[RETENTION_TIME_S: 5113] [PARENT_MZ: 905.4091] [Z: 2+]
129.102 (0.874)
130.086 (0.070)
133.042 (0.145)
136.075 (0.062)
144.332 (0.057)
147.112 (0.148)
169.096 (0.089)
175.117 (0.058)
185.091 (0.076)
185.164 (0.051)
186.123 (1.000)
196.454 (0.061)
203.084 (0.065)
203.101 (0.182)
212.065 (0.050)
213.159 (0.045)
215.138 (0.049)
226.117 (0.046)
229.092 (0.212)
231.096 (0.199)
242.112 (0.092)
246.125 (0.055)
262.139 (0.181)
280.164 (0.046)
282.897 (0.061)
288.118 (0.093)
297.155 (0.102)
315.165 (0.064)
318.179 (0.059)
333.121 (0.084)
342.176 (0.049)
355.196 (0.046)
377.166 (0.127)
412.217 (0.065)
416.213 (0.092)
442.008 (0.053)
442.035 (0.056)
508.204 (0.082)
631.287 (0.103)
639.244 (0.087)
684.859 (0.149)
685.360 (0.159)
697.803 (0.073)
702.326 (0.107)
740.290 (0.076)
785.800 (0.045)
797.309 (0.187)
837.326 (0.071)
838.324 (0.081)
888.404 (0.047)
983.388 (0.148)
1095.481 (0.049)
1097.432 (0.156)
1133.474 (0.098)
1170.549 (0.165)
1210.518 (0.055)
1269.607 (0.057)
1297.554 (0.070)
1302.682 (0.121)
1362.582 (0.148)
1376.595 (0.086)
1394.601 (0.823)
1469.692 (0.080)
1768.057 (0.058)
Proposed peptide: TEGKPSINWGTMMDDK 0.99
Mods: none
Calculated mass: 1808.8073 Da
Mass error: -2.0 ppm
Share of listed intensity explained: 49%
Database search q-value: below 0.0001
From protein: Periplakin (PPL, A0A671V0I1)
Species: Sparus aurata
Observed mass: 1808.804 Da
Residues whose order the peaks leave open: T1-E2
Peak annotations: {"y1-18": 129.102, "y1-17": 130.086, "y1": 147.112, "a2": 203.101, "b2": 231.096, "y2": 262.139, "b3": 288.118, "int. EGK-18": 297.155, "int. EGK": 315.165, "y3": 377.166, "int. EGKP": 412.217, "b4": 416.213, "y4": 508.204, "y5": 639.244, "y12^2": 697.803, "y6": 740.290, "y7": 797.309, "y8": 983.388, "y9": 1097.432, "y10": 1210.518, "y11": 1297.554, "y12-18": 1376.595, "y12": 1394.601}

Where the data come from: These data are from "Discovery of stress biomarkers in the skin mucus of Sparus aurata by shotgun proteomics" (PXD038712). This sample is of Sparus aurata origin. Experimental condition: material: skin mucus; treatment: hypoxia. Peptides were generated by digestion with trypsin. Recorded on Q Exactive.